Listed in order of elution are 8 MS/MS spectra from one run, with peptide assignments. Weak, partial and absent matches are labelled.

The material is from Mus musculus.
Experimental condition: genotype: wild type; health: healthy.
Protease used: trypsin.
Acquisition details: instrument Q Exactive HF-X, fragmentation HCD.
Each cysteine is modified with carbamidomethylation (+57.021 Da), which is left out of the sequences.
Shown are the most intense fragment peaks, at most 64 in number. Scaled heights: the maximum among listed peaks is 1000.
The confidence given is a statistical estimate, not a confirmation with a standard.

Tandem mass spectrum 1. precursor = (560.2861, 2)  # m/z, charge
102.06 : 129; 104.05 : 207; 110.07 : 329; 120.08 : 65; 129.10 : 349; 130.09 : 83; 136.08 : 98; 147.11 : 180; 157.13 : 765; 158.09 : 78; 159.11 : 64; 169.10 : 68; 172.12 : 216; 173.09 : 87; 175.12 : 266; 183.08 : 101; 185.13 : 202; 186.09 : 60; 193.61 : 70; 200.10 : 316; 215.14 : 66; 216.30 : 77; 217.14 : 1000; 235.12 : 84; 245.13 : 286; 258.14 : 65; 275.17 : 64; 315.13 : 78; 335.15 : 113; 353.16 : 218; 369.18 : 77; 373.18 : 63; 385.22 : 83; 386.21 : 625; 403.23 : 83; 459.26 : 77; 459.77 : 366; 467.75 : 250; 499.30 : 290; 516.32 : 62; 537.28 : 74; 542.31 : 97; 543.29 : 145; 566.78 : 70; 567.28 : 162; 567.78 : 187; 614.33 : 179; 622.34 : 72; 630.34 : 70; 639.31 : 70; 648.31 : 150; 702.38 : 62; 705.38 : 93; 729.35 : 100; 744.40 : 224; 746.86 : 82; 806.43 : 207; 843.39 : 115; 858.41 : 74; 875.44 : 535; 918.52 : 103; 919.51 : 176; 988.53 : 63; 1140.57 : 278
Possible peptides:
#1 MIMNNIQQK (confidence 99%)
PTMs: none
Fragment annotation: 104.05 = imm M, 129.10 = y1-H2O, 130.09 = y1-NH3, 147.11 = y1, 217.14 = a2, 245.13 = b2, 258.14 = y2-NH3, 275.17 = y2, 385.22 = y3-H2O, 403.23 = y3, 516.32 = y4, 744.40 = y6, 858.41 = y7-NH3, 875.44 = y7, 988.53 = y8

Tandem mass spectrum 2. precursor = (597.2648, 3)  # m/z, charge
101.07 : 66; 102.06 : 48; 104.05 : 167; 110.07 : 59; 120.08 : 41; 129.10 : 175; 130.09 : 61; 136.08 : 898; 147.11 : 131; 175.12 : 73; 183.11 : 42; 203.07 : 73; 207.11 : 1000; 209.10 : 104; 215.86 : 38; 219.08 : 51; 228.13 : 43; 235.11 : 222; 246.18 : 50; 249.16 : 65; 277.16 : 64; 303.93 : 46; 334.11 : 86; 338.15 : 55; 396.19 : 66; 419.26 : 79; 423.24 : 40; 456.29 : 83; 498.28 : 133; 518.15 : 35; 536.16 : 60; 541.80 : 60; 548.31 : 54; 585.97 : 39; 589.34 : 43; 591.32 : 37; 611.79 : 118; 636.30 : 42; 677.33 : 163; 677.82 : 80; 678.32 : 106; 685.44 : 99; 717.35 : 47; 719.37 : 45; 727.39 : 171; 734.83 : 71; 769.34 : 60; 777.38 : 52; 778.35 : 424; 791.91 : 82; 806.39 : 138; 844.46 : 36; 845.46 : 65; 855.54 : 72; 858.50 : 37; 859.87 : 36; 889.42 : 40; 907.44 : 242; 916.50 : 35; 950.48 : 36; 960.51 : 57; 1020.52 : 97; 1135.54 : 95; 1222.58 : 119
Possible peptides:
#1 AYSDMSDLTEEESGKK (confidence 99%)
PTMs: none
Fragment annotation: 102.06 = imm E, 104.05 = imm M, 129.10 = y1-H2O, 130.09 = y1-NH3, 136.08 = imm Y, 147.11 = y1, 203.07 = internal-SD, 207.11 = a2, 219.08 = internal-MS, 235.11 = b2, 334.11 = internal-SDM, 419.26 = y4, 548.31 = y5, 611.79 = y11²⁺, 734.83 = y13²⁺, 769.34 = y14-H2O²⁺, 778.35 = y14²⁺, 806.39 = y7, 859.87 = y15²⁺, 889.42 = y8-H2O, 907.44 = y8, 1020.52 = y9, 1135.54 = y10, 1222.58 = y11

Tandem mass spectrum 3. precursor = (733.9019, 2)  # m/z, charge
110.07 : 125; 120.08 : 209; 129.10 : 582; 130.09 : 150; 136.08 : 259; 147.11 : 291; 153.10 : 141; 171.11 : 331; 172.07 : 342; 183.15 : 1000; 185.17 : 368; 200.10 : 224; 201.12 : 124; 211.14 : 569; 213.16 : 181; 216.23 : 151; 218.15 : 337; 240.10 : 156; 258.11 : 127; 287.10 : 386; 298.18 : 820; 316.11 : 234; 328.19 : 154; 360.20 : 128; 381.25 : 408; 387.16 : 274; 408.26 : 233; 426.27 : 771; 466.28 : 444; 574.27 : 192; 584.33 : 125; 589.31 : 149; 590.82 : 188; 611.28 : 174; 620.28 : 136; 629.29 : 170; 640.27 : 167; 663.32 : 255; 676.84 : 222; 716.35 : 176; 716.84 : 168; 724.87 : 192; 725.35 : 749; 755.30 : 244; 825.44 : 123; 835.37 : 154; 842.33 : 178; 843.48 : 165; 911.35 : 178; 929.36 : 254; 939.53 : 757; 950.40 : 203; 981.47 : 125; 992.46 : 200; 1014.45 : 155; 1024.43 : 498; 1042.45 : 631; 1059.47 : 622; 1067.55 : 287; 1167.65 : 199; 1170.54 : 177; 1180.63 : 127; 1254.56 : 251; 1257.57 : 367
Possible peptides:
#1 QAGTAVPPEVQTLR (confidence 60%)
Fragment annotation: 200.10 = b2, 240.10 = b3-NH3, 825.44 = y7-NH3, 939.53 = y8

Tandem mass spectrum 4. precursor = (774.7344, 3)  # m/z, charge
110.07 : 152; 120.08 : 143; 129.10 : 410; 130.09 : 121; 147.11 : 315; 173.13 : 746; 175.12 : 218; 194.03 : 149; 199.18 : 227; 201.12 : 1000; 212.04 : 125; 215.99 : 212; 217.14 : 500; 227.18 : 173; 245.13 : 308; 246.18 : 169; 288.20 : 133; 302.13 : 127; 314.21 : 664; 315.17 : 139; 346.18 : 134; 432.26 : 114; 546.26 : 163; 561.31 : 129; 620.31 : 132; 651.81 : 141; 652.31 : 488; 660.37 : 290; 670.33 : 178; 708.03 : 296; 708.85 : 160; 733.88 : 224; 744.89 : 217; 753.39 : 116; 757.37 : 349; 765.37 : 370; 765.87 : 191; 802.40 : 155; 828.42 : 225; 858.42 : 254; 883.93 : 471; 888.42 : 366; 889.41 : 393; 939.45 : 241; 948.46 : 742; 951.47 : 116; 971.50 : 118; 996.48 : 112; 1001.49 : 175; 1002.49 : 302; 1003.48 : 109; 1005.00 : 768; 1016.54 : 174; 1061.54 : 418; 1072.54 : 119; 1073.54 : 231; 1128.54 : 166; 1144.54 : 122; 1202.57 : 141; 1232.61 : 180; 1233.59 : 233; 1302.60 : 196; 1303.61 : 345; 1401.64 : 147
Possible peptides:
#1 SLLLEYDKQSEQLDVEKER (confidence 99%)
PTMs: none
Fragment annotation: 173.13 = a2, 175.12 = y1, 199.18 = internal-LL-CO, 201.12 = b2, 227.18 = internal-LL, 314.21 = b3, 432.26 = y3, 660.37 = y5, 670.33 = y16³⁺, 708.03 = y17³⁺, 708.85 = b12-H2O²⁺, 744.89 = y12²⁺, 802.40 = y13²⁺, 883.93 = y14²⁺, 939.45 = y15-H2O²⁺, 948.46 = y15²⁺, 996.48 = y16-NH3²⁺, 1005.00 = y16²⁺, 1016.54 = y8, 1061.54 = y17²⁺, 1128.54 = y9-NH3, 1232.61 = y10

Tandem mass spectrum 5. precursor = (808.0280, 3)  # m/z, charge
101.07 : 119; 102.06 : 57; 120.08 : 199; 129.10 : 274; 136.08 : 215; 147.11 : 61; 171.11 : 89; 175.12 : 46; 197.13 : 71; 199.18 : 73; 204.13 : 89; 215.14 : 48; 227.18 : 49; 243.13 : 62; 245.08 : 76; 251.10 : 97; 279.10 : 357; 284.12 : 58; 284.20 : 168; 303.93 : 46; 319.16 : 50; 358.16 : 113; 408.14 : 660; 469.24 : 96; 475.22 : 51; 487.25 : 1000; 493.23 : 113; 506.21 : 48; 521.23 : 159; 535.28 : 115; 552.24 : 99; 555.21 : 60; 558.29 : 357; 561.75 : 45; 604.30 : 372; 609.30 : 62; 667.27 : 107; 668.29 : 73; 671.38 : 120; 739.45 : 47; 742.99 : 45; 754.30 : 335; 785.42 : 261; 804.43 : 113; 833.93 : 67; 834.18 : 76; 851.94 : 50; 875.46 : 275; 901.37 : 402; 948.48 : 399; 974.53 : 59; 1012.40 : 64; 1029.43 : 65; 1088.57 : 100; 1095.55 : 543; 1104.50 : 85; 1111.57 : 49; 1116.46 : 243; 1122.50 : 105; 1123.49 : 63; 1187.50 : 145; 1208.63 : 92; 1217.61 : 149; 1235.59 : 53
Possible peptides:
#1 IKSGEEDFESLASQFSDCSSAK (confidence 90%)
PTMs: only the fixed ones
Fragment annotation: 101.07 = imm Q, 102.06 = imm E, 120.08 = imm F, 129.10 = y1-H2O, 147.11 = y1, 506.21 = y9-H2O²⁺, 552.24 = y5, 561.75 = b10²⁺, 667.27 = y6, 754.30 = y7, 901.37 = y8, 1012.40 = y9-NH3, 1029.43 = y9, 1104.50 = b10-H2O, 1116.46 = y10, 1122.50 = b10, 1187.50 = y11, 1235.59 = b11

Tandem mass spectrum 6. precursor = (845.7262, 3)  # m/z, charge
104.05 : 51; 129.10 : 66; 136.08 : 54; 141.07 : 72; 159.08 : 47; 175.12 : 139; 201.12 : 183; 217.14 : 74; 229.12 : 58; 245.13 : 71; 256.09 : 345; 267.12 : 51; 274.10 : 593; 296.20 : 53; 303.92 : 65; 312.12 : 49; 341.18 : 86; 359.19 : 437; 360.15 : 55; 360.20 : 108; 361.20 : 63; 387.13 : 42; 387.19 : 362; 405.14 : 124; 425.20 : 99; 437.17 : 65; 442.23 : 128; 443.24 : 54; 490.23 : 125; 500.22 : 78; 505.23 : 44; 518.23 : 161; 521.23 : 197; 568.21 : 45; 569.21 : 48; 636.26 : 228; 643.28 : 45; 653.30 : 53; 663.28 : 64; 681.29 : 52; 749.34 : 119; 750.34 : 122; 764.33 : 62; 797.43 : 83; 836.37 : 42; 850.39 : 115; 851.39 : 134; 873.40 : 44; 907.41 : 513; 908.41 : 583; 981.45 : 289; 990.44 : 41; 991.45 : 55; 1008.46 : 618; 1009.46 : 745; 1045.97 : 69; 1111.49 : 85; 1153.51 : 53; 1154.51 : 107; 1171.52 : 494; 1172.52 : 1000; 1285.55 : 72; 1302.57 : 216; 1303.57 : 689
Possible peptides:
#1 LSLMEPESEFRDIDNPSAEAER (confidence 90%)
PTMs: none
Fragment annotation: 104.05 = imm M, 175.12 = y1, 201.12 = b2, 296.20 = b3-H2O, 873.40 = y8, 981.45 = y17²⁺, 1045.97 = y18²⁺, 1111.49 = y19²⁺, 1172.52 = b21-NH3²⁺
Further peaks fit a co-eluting peptide: GTDIMYTGTLDCWR, charge 2, m/z 844.88; its peaks: 159.08 = b2, 274.10 = b3, 361.20 = y2, 387.19 = b4, 518.23 = b5, 521.23 = y3, 636.26 = y4, 681.29 = b6, 749.34 = y5, 850.39 = y6, 907.41 = y7, 1008.46 = y8, 1171.52 = y9, 1302.57 = y10

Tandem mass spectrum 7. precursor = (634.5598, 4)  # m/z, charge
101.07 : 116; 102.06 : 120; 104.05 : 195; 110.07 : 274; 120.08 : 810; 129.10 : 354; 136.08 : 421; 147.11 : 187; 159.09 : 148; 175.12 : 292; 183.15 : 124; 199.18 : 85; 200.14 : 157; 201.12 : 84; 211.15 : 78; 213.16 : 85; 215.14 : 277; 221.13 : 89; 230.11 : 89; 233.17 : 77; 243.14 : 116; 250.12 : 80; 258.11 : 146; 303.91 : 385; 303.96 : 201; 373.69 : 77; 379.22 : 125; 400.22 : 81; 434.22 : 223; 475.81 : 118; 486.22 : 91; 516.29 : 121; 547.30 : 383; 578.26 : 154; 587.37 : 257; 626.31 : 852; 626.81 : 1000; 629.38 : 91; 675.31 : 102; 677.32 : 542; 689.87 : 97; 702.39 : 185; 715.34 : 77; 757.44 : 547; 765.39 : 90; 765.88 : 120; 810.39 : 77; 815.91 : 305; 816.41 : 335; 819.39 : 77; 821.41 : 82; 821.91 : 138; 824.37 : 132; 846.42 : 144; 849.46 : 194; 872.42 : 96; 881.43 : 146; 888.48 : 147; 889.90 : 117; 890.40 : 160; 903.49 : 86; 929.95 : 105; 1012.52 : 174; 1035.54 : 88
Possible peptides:
#1 NYKGDVPMTEIDHFMPLLMQR (confidence 99%)
PTMs: none
Fragment annotation: 101.07 = imm Q, 102.06 = imm E, 104.05 = imm M, 110.07 = imm H, 120.08 = imm F, 136.08 = imm Y, 175.12 = y1, 183.15 = internal-PL-CO, 211.15 = internal-PL, 215.14 = internal-EI-CO, 243.14 = internal-EI, 250.12 = a2, 379.22 = y6²⁺, 400.22 = internal-KGDV, 434.22 = y3, 547.30 = y4, 578.26 = b5, 677.32 = b6, 757.44 = y6, 765.39 = y12²⁺, 815.91 = y13²⁺, 816.41 = y13²⁺+i, 824.37 = b14²⁺, 872.42 = y14-H2O²⁺, 881.43 = y14²⁺, 888.48 = y7, 889.90 = b15²⁺, 890.40 = b15²⁺+i, 929.95 = y15²⁺, 1035.54 = y8

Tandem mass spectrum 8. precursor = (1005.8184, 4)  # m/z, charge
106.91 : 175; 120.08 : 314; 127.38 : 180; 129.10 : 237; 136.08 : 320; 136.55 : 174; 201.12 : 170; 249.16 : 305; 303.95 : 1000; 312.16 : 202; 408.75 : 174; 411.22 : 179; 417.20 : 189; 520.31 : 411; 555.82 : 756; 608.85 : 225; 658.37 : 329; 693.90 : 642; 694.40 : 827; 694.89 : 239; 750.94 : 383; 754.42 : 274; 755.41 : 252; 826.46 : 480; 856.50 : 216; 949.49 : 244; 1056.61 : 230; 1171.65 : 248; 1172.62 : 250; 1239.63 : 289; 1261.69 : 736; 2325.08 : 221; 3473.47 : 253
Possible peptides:
#1 YLPGHKLPPNVVAIPDVVQAATGADILVFVVPHQFIGK (confidence 60%)
Fragment annotation: 120.08 = imm F, 129.10 = y1-H2O, 136.08 = imm Y, 249.16 = a2, 312.16 = internal-PDV, 411.22 = internal-PDVV, 608.85 = b11²⁺, 658.37 = b12²⁺, 693.90 = b13²⁺, 694.40 = b13²⁺+i, 826.46 = y7, 1171.65 = y10